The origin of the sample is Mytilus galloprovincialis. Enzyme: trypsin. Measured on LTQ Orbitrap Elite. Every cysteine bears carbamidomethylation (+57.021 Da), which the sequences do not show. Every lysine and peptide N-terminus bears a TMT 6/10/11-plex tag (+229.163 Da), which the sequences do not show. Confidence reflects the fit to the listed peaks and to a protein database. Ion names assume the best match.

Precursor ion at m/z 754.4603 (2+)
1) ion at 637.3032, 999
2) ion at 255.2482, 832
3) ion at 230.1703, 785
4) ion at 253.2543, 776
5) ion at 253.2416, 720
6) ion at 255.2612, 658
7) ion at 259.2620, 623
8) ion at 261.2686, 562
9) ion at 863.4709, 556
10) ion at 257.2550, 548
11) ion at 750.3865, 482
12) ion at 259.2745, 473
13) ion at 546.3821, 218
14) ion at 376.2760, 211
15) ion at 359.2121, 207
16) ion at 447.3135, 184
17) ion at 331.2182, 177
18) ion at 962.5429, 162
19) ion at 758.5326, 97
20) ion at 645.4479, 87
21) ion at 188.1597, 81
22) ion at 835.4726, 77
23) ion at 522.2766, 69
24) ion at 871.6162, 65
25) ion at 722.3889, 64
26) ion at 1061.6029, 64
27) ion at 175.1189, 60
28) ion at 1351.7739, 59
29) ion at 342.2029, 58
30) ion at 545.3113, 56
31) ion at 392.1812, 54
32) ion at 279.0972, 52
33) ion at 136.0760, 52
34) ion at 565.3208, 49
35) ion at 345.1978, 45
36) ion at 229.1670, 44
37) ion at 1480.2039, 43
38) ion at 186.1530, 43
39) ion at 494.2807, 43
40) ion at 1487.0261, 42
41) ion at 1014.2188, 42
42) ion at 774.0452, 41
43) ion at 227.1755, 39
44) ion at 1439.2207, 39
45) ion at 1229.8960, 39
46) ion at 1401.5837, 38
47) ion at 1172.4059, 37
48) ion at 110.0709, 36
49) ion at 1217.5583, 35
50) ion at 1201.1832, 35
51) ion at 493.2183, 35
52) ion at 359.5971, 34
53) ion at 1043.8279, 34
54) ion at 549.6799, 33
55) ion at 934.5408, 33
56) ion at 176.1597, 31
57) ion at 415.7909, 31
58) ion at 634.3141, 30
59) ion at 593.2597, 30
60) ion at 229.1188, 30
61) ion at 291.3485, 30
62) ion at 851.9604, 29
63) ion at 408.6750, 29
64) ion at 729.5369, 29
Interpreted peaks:
637.30	b3
230.17	tag ion
863.47	b5
750.39	b4
546.38	y3
376.28	y1
359.21	b1
447.31	y2
331.22	a1
962.54	b6
758.53	y5
645.45	y4
835.47	a5
522.28	b2
871.62	y6
722.39	a4
1061.60	b7
342.20	DIL internal
392.18	YDI internal
136.08	Imm-Y
494.28	a2
934.54	a6
Ranking:
1. EYDILVVAK	almost certain
Modifications: only the fixed ones
Calculated monoisotopic mass: 1506.9063 Da
Matched intensity: 42%
Cleavages seen: 8 of 8
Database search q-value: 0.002
Protein match: Prenylcysteine oxidase / farnesylcysteine lyase (MGAL_10B029304, A0A8B6ET55)
Residues: 297-305
Protein's organism: Mytilus galloprovincialis